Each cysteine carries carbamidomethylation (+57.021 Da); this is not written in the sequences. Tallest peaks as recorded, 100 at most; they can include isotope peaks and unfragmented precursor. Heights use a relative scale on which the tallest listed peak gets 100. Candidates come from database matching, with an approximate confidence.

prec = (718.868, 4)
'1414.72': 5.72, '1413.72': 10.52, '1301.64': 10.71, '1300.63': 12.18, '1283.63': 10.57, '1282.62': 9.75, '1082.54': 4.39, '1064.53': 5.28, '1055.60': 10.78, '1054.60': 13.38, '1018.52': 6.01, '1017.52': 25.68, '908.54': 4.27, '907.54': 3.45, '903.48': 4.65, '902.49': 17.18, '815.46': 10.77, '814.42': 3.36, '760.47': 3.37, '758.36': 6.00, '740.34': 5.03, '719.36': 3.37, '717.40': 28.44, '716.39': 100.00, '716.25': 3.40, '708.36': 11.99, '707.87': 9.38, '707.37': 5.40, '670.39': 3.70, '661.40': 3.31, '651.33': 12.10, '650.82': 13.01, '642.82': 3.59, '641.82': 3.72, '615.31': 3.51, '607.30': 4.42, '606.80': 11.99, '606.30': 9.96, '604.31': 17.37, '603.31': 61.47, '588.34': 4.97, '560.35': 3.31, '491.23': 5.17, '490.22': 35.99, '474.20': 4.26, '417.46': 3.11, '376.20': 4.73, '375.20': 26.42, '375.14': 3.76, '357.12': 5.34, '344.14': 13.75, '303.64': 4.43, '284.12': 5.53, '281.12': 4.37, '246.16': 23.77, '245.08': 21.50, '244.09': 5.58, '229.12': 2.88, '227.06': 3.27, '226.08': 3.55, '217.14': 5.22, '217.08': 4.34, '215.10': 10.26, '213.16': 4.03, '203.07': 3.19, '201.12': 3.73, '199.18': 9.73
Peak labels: y2 +AR (246.16), y3 +E (375.20), y4 +D (490.22), y5 +I (603.31), y6 +L (716.39), y7 +V (815.46), y8 +S (902.49), y9 +D (1017.52), b2 +EN (244.09), b4 +MV (474.20), b6 +QR (758.36), b9 +PLN (1082.54), b10^2 +F (615.31), b11 +A (1300.63), b11^2 (650.82), b12 +L (1413.72), b12^2 (707.37), b14^2 +VD (814.42), b2-H2O (226.08), b2-NH3 (227.06), b3-H2O (357.12), b6-H2O (740.34), b9-H2O (1064.53), b10-H2O^2 (606.30), b10-NH3^2 (606.80), b11-H2O (1282.62), b11-H2O^2 (641.82), int. DS (203.07), int. LV (213.16), int. VD (215.10), int. DE-CO (217.08), int. DE (245.08), int. VDE (344.14), y3 iso1 (376.20), y4 iso1 (491.23), y5 iso1 (604.31), b10-NH3^2 iso1 (607.30), b11^2 iso1 (651.33), y6 iso1 (717.40), y9 iso1 (1018.52), b11 iso1 (1301.64), b12 iso1 (1414.72)
Ranking:
  ENMVQRPLNFALVDEVDSVLIDEAR (99%)
PTMs: none; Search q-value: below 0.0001; Protein's organism: Streptococcus mutans; Observed mass: 2871.443 Da; Stretches of unproven order: E1-N2, M3-V4, Q5-R6, P7-N9, V13-D14, E15-V16, A24-R25

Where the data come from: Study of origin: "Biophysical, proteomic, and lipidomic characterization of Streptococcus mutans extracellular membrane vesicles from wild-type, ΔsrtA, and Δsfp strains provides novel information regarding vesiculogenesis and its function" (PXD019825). This sample is of Streptococcus mutans serotype C origin. Sample details: material: cytoplasmic membrane; medium: Terleckyj defined medium; genotype: srtA deletion. The peptides come from proteins digested with trypsin. Spectra were acquired on Q Exactive HF.